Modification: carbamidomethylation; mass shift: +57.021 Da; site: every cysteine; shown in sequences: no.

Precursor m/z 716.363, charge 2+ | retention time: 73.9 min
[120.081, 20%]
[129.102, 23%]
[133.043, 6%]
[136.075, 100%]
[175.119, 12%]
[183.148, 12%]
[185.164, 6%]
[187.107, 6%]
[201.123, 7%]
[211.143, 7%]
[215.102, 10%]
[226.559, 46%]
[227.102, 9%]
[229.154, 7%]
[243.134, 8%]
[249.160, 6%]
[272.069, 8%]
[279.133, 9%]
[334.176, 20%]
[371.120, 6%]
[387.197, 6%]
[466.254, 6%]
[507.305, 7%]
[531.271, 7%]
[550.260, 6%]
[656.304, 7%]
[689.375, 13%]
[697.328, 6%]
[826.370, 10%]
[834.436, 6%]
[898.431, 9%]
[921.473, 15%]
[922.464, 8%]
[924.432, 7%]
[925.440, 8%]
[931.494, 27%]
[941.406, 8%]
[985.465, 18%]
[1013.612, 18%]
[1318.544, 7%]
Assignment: LGYLSEIAQM(ox)YK
Confidence: good
Calculated monoisotopic mass: 1430.7116 Da; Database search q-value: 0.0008; Neutral mass: 1430.711 Da; Order taken from the database: L1-Y3, E6-I7, A8-K12
Peak labels:
[120.081, 20%] (?)
[129.102, 23%] (y(1)-18)
[133.043, 6%] (?)
[136.075, 100%] (imm. Y)
[175.119, 12%] (?)
[183.148, 12%] (?)
[185.164, 6%] (?)
[187.107, 6%] (?)
[201.123, 7%] (?)
[211.143, 7%] (?)
[215.102, 10%] (?)
[226.559, 46%] (?)
[227.102, 9%] (?)
[229.154, 7%] (?)
[243.134, 8%] (?)
[249.160, 6%] (?)
[272.069, 8%] (?)
[279.133, 9%] (?)
[334.176, 20%] (b(3))
[371.120, 6%] (?)
[387.197, 6%] (?)
[466.254, 6%] (?)
[507.305, 7%] (?)
[531.271, 7%] (?)
[550.260, 6%] (?)
[656.304, 7%] (y(5))
[689.375, 13%] (?)
[697.328, 6%] (?)
[826.370, 10%] (?)
[834.436, 6%] (y(7)-64)
[898.431, 9%] (y(7))
[921.473, 15%] (y(8)-64)
[922.464, 8%] (?)
[924.432, 7%] (?)
[925.440, 8%] (?)
[931.494, 27%] (?)
[941.406, 8%] (?)
[985.465, 18%] (y(8))
[1013.612, 18%] (?)
[1318.544, 7%] (?)
Probably co-isolated: IDDFDEFYPDR (2+), giving y(1) 175.119, y(3) 387.197, y(4) 550.260, y(5) 697.328, y(6) 826.370, y(7) 941.406

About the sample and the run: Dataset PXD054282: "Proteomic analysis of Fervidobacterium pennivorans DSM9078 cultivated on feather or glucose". Sample: Fervidobacterium pennivorans DSM 9078. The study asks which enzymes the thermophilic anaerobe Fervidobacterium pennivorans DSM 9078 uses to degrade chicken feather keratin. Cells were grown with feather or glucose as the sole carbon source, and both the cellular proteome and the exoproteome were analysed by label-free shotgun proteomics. The sample: strain: DSM 9078; genome: CP003260. The proteins were cleaved with trypsin. MS used: Orbitrap Exploris 480.